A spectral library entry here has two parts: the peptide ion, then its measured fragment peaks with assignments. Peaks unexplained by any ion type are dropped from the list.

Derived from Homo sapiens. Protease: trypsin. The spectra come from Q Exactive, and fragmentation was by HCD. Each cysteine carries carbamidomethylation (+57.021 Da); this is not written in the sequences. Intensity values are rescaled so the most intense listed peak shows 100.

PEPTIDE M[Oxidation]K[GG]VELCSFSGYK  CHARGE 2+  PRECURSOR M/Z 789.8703
102.056 5 Imm-E
120.081 23 Imm-F
129.103 50 y1-H2O+
130.087 23 y1-NH3+
133.044 10 Imm-C(cam)
136.076 42 Imm-Y
147.113 41 y1+
201.124 6 internal-VE-CO
229.119 12 internal-VE
292.165 5 y2-H2O+
310.177 21 y2+
326.184 15 b2-CH4SO+
342.214 12 internal-K[GG]V
362.185 5 a2+
367.198 43 y3+
373.155 12 b2-NH3+
390.182 53 b2+
425.251 27 b3-CH4SO+
436.219 5 y4-H2O+
454.230 55 y4+
461.255 5 a3+
489.251 45 b3+
601.301 20 y5+
618.295 5 b4+
688.333 39 y6+
731.378 7 b5+
757.873 17 p-CH4SO++
830.355 4 y7-H2O+
831.344 4 y7-NH3+
848.362 62 y7+
961.447 47 y8+
1072.480 11 y9-H2O+
1090.490 100 y9+
1189.560 75 y10+
Assignment confidence: 0.99

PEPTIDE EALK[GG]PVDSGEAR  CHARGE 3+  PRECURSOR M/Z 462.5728
102.056 35 a1+
158.093 9 y1-NH3+
173.092 28 a2+
175.119 37 y1+
183.077 11 b2-H2O+
201.087 23 b2+
229.130 8 y2-NH3+
246.157 63 y2+
296.161 10 b3-H2O+
312.156 38 internal-PVD
375.199 12 y3+
406.698 7 y8-H2O++
415.705 16 y8++
432.221 41 y4+
439.268 9 internal-K[GG]PV
519.253 80 y5+
538.299 51 b4-H2O+
616.269 18 y6-H2O+
634.281 100 y6+
635.353 11 b5-H2O+
733.351 17 y7+
830.403 37 y8+
Assignment confidence: 0.99

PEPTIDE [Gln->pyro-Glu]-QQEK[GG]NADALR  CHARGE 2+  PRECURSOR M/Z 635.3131
102.056 10 Imm-E
158.093 5 y1-NH3+
175.119 66 y1+
212.103 14 a2+
223.072 6 b2-NH3+
240.098 42 b2+
270.193 13 y2-H2O+
271.177 4 y2-NH3+
288.204 23 y2+
352.115 5 b3-NH3+
354.178 9 internal-EK[GG]-H2O
357.189 4 internal-K[GG]N
359.241 71 y3+
369.142 13 b3+
372.189 10 internal-EK[GG]
451.247 13 y7++
474.269 50 y4+
506.764 8 y8-H2O++
545.306 63 y5+
593.268 5 b4-H2O+
594.254 3 b4-NH3+
611.280 10 b4+
626.304 3 p-H2O++
626.803 3 p-NH3++
627.302 4 p-NH3++ iso1
642.323 9 y6-NH3+
659.349 100 y6+
708.297 3 b5-NH3+
884.457 4 y7-NH3+
901.488 14 y7+
1030.532 4 y8+
Assignment confidence: 0.99